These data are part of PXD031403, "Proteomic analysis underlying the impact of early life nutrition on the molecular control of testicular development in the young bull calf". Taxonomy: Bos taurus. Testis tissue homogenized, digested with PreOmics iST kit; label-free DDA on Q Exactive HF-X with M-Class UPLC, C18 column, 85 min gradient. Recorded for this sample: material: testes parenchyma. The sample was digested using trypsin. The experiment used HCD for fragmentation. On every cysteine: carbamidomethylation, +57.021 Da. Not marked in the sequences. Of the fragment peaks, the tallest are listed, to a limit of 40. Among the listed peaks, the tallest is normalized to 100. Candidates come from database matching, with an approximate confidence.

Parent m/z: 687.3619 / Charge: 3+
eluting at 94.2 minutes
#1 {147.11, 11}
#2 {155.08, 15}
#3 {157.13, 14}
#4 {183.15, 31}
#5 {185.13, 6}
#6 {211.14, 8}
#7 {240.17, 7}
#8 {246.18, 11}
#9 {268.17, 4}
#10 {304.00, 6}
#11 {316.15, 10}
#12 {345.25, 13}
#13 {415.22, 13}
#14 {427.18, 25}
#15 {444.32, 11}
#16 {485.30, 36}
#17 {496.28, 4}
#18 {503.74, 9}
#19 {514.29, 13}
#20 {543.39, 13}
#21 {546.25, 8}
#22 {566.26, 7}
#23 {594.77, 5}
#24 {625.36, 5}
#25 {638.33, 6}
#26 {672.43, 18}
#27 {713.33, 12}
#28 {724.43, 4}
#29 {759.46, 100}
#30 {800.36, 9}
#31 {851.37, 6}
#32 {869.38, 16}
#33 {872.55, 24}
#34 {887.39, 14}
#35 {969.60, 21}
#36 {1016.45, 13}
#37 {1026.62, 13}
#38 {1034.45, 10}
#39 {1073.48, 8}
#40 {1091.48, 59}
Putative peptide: ALEDHFSSFGPISEVVVVK [near certain]
Elemental formula: C95H146N22O29
Calculated monoisotopic mass: 2059.0626 Da
Protein match: RNA binding motif protein 3 (RBM3, F6RBQ9)
Protein positions: 21-39
Species: Bos taurus
Precursor neutral mass: 2059.064 Da
Residues whose order the peaks leave open: A1-L2, E3-H5
Peak annotations:
#1 {147.11, 11} [y1]
#2 {155.08, 15} [int(GP)]
#3 {157.13, 14} [a2]
#4 {183.15, 31} [int(PI-CO)]
#5 {185.13, 6} [b2]
#6 {211.14, 8} [int(PI)]
#7 {240.17, 7} [n/a]
#8 {246.18, 11} [y2]
#9 {268.17, 4} [int(GPI)]
#10 {304.00, 6} [n/a]
#11 {316.15, 10} [int(SEV)]
#12 {345.25, 13} [y3]
#13 {415.22, 13} [int(SEVV)]
#14 {427.18, 25} [n/a]
#15 {444.32, 11} [y4]
#16 {485.30, 36} [y9++]
#17 {496.28, 4} [n/a]
#18 {503.74, 9} [n/a]
#19 {514.29, 13} [n/a]
#20 {543.39, 13} [y5]
#21 {546.25, 8} [n/a]
#22 {566.26, 7} [b5]
#23 {594.77, 5} [b11++]
#24 {625.36, 5} [int(PISEVV)]
#25 {638.33, 6} [n/a]
#26 {672.43, 18} [y6]
#27 {713.33, 12} [b6]
#28 {724.43, 4} [n/a]
#29 {759.46, 100} [y7]
#30 {800.36, 9} [b7]
#31 {851.37, 6} [n/a]
#32 {869.38, 16} [b8-H2O]
#33 {872.55, 24} [y8]
#34 {887.39, 14} [b8]
#35 {969.60, 21} [y9]
#36 {1016.45, 13} [b9-H2O]
#37 {1026.62, 13} [y10]
#38 {1034.45, 10} [b9]
#39 {1073.48, 8} [b10-H2O]
#40 {1091.48, 59} [b10]